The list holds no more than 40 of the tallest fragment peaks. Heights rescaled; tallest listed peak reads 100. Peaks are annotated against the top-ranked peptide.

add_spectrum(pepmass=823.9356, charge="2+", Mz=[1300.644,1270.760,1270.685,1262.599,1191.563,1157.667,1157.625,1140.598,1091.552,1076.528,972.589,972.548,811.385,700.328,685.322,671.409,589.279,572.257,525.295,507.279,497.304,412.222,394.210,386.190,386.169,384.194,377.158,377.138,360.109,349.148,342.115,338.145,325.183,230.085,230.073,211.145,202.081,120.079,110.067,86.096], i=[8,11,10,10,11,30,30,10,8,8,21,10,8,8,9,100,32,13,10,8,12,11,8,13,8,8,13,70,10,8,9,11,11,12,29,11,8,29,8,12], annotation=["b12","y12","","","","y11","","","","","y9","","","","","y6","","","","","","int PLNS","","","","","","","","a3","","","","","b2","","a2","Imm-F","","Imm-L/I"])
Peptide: NDFIGQSTIPLNSLK, probability 90%
Modified residues: none; Chemical formula: C73H119N19O24; Monoisotopic mass: 1645.8675 Da; Precursor mass error: -6.6 ppm; Explained intensity: 41%; Backbone bonds with an ion: 6 of 14; Neutral mass: 1645.857 Da

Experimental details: Origin (species): Homo sapiens. Digest: trypsin. Mass spectrometer used: TripleTOF 5600.